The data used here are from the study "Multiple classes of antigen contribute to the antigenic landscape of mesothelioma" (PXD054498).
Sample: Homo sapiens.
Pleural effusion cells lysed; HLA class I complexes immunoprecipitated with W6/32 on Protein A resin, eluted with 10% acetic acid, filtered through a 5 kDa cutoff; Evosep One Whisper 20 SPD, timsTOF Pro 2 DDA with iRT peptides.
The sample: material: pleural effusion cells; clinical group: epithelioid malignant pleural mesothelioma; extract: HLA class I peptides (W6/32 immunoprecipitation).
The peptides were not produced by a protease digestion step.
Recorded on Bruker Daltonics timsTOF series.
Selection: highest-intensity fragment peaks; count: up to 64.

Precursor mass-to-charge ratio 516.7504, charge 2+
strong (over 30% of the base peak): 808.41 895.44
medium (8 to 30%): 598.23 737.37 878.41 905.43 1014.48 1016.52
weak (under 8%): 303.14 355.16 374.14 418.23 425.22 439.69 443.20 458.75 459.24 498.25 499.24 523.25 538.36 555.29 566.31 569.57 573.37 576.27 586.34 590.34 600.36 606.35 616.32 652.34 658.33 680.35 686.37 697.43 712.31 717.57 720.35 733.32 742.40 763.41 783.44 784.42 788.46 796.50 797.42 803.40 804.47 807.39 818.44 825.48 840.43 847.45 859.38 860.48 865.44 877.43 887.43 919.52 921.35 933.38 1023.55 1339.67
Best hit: HSAGNMLFR [almost certain, 99%]
Theoretical neutral mass: 1031.4971 Da; Error: -10.5 ppm; Cleavages seen: 6 of 8; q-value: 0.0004; From protein: E3 ubiquitin-protein ligase RNF213 (RNF213, Q63HN8); Location: 1627-1635; Measured neutral mass: 1031.486 Da; Order not shown by the fragments: L7-R9
Annotated peaks: {"374.14": "internal AGNM", "566.31": "y4", "598.23": "b6", "680.35": "y5", "720.35": "y6-NH3", "737.37": "y6", "808.41": "y7", "877.43": "y8-H2O", "878.41": "y8-NH3", "895.44": "y8"}